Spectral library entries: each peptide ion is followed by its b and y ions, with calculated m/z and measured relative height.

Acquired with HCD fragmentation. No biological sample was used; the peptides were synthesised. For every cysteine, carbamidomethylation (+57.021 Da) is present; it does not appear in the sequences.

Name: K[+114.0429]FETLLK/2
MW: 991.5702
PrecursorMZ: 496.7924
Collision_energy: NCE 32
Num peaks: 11
147.113 999 y1
260.197 509 y2
373.281 140 y3
390.214 120 b2
474.329 340 y4
519.256 130 b3
603.371 839 y5
620.304 120 b4
733.388 280 b5
750.440 759 y6
846.472 130 b6

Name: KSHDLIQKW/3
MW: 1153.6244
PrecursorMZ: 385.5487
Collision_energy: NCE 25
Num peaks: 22
177.100 62 b3(2+)
205.097 500 y1
231.129 37 y3(2+)
234.614 562 b4(2+)
287.671 250 y4(2+)
291.156 474 b5(2+)
333.192 874 y2
344.213 62 y5(2+)
347.698 250 b6(2+)
353.193 187 b3
411.727 87 b7(2+)
461.251 961 y3
468.220 811 b4
470.256 62 y7(2+)
475.775 87 b8(2+)
513.772 587 y8(2+)
574.335 999 y4
581.304 662 b5
687.419 237 y5
694.388 237 b6
802.446 112 y6
822.447 200 b7

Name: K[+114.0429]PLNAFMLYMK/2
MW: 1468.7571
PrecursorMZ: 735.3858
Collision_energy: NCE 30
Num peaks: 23
147.113 450 y1
278.153 629 y2
340.198 310 b2
441.217 539 y3
453.282 420 b3
458.739 100 b7(2+)
515.281 90 b8(2+)
554.301 220 y4
567.325 130 b4
596.813 80 b9(2+)
614.317 350 y10(2+)
638.362 100 b5
685.341 150 y5
785.430 110 b6
832.410 200 y6
903.447 290 y7
916.471 320 b7
1017.490 500 y8
1029.555 420 b8
1130.574 529 y9
1192.618 340 b9
1227.626 999 y10
1323.659 150 b10

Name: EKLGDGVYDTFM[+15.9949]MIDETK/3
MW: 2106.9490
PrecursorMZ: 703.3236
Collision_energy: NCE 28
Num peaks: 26
147.113 210 y1
248.160 370 y2
258.145 40 b2
371.229 120 b3
377.203 160 y3
442.199 180 y7(2+)
492.230 579 y4
515.733 210 y8(2+)
539.756 130 b10(2+)
543.277 80 b5
566.257 90 y9(2+)
600.299 130 b6
605.314 569 y5
686.808 90 b12(2+)
699.367 290 b7
705.302 50 y11(2+)
736.355 789 y6
752.328 240 b13(2+)
862.430 110 b8
883.390 999 y7
977.457 290 b9
1030.458 370 y8
1078.505 230 b10
1131.506 150 y9
1225.573 130 b11
1246.533 140 y10

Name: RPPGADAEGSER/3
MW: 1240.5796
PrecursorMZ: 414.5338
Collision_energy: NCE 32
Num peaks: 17
175.119 240 y1
196.100 30 y3(2+)
240.140 20 b5(2+)
254.161 160 b2
297.653 40 b6(2+)
304.162 80 y2
333.172 80 b7(2+)
391.194 120 y3
408.235 270 b4
448.215 999 y4
479.272 230 b5
577.258 420 y5
594.299 949 b6
648.295 140 y6
665.337 280 b7
763.322 30 y7
794.379 20 b8

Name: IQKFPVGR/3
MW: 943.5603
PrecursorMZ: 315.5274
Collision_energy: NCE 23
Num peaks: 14
175.119 55 y1
214.634 416 y4(2+)
232.140 569 y2
242.150 139 b2
259.160 42 b4(2+)
288.169 97 y5(2+)
307.687 83 b5(2+)
331.209 375 y3
352.216 291 y6(2+)
370.245 42 b3
416.245 250 y7(2+)
428.262 999 y4
517.313 97 b4
575.330 361 y5

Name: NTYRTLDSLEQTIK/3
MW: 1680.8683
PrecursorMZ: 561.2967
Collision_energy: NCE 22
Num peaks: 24
147.113 60 y1
216.098 150 b2
260.197 10 y2
318.659 20 b5(2+)
366.219 40 y6(2+)
375.201 40 b6(2+)
409.735 60 y7(2+)
432.714 70 b7(2+)
476.230 50 b8(2+)
489.303 60 y4
532.772 20 b9(2+)
535.262 50 b4
618.346 390 y5
636.310 40 b5
652.364 90 y11(2+)
711.847 20 b12(2+)
731.430 100 y6
733.896 999 y12(2+)
749.394 50 b6
784.420 200 y13(2+)
818.462 150 y7
864.421 50 b7
933.489 210 y8
951.453 80 b8

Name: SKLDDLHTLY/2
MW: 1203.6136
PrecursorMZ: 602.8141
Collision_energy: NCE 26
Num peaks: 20
182.081 190 y1
216.134 879 b2
295.165 320 y2
329.218 250 b3
396.213 90 y3
405.211 240 b7(2+)
444.245 150 b4
455.735 999 b8(2+)
495.251 20 y8(2+)
512.277 829 b9(2+)
533.272 230 y4
559.272 340 b5
646.356 170 y5
672.356 100 b6
761.383 100 y6
809.415 310 b7
876.410 300 y7
910.463 260 b8
989.494 699 y8
1023.547 70 b9

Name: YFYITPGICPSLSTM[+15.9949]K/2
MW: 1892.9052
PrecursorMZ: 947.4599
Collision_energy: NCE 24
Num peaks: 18
311.139 230 b2
474.202 350 b3
482.228 30 y4
587.286 90 b4
603.797 220 y11(2+)
654.320 130 y12(2+)
688.334 170 b5
779.397 90 y7
792.394 50 y14(2+)
939.427 130 y8
955.492 30 b8
1052.511 20 y9
1109.533 40 y10
1115.523 20 b9
1206.586 999 y11
1307.633 340 y12
1420.717 80 y13
1583.781 30 y14

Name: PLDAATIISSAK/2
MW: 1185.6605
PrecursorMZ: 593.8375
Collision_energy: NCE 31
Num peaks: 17
147.113 110 y1
211.144 410 b2
218.150 60 y2
305.182 80 y3
326.171 500 b3
392.214 240 y4
397.208 170 b4
468.245 90 b5
505.298 200 y5
569.293 40 b6
618.382 120 y6
682.377 30 b7
719.430 280 y7
790.467 280 y8
861.504 260 y9
976.531 999 y10
1089.615 360 y11

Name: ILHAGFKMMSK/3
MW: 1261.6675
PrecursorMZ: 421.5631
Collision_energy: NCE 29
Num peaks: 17
147.113 200 y1
227.175 40 b2
234.145 250 y2
312.664 10 y5(2+)
364.234 90 b3
365.185 180 y3
386.198 10 y6(2+)
414.709 20 y7(2+)
450.228 160 y8(2+)
492.293 50 b5
496.226 230 y4
518.757 999 y9(2+)
575.299 370 y10(2+)
624.321 60 y5
639.361 40 b6
828.411 280 y7
899.448 460 y8